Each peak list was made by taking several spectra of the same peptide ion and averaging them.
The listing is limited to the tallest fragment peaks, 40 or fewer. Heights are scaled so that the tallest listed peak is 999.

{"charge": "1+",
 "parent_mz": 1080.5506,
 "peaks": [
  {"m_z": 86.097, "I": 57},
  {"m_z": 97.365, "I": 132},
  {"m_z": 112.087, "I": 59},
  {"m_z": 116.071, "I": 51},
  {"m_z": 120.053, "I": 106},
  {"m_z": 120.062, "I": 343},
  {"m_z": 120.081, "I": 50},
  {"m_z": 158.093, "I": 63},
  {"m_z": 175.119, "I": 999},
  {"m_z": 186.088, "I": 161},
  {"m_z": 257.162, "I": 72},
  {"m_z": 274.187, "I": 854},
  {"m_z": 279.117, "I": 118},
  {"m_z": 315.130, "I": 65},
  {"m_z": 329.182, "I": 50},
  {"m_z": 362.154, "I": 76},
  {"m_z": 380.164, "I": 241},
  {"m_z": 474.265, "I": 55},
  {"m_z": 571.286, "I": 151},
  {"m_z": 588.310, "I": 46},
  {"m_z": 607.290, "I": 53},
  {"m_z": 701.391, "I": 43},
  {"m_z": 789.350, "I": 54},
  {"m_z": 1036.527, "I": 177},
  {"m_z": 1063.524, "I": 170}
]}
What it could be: {"MFTINAEVR": "99%"}
Formula: C47H77N13O14S
Monoisotopic mass: 1079.5434 Da
Matched intensity: 77%
Backbone bonds with an ion: 6 of 8
Source protein: Large ribosomal subunit protein bL25 (rplY, P68919)
Species: Escherichia coli
What each peak is: 86.097: immonium L/I | 112.087: immonium R-NH3 | 120.081: immonium F | 158.093: internal NA-CO | 175.119: y1 | 186.088: internal NA | 274.187: y2 | 279.117: b2 | 315.130: internal NAE | 329.182: internal TIN | 380.164: b3 | 474.265: y4 | 571.286: y5-NH3 | 588.310: y5 | 607.290: b5 | 701.391: y6 | 789.350: b7-H2O | 1063.524: parent-NH3

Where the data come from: The sample derives from Escherichia coli. Fragmentation by HCD.